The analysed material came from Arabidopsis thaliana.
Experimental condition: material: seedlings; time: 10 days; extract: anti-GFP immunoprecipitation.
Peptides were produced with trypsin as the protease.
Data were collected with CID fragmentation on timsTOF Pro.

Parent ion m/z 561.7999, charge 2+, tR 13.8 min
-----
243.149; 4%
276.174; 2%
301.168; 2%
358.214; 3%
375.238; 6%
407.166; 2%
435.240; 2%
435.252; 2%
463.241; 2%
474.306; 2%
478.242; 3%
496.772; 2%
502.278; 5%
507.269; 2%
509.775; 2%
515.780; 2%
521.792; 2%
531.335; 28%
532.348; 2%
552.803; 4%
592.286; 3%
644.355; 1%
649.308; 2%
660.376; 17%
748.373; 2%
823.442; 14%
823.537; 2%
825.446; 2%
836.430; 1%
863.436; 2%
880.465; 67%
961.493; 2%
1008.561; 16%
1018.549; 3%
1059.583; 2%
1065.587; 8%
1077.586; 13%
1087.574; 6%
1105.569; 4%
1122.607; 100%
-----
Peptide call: GK[+57.0215]GYEGVVTR
ID confidence: tentative
Runners-up: [+57.0215]-GKGYEGVVTR, speculative
The site of the modification is ambiguous.
Measured neutral mass: 1121.585 Da
Interpreted peaks (top candidate): 276.174 is y2, 375.238 is y3, 474.306 is y4, 531.335 is y5, 660.376 is y6, 823.442 is y7, 880.465 is y8, 1065.587 is y9, 243.149 is b2, 463.241 is b4, 592.286 is b5, 649.308 is b6, 748.373 is b7, 358.214 is y3-NH3, 863.436 is y8-NH3, 435.240 is a4, 552.803 is precursor-H2O 2+, 1122.607 is precursor